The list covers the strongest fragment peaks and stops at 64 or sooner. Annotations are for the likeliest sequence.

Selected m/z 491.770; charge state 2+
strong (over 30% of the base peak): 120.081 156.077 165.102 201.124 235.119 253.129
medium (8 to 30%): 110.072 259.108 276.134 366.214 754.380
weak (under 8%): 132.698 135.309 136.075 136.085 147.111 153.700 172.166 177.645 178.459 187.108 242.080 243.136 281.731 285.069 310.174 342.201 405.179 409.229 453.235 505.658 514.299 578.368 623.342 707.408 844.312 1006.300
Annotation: Imm-H at 110.072; Imm-F at 120.081; y1 at 156.077; y2-H2O at 235.119; internal EL at 243.136; y2 at 253.129; b2-NH3 at 259.108; b2 at 276.134; internal ELV at 342.201; y3 at 366.214; b3 at 405.179; y7-H2O^2 at 409.229; y5 at 578.368; y6 at 707.408
ID: FQELVLPH
Estimated probability: 98%
Formula: C47H71N11O12 | Bond coverage: 5 of 7 | Taxon: Homo sapiens | Neutral mass: 981.525 Da | Residues the ladder does not order: F1-Q2, L4-V5

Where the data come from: Sample from Homo sapiens. Precursors were fragmented using HCD.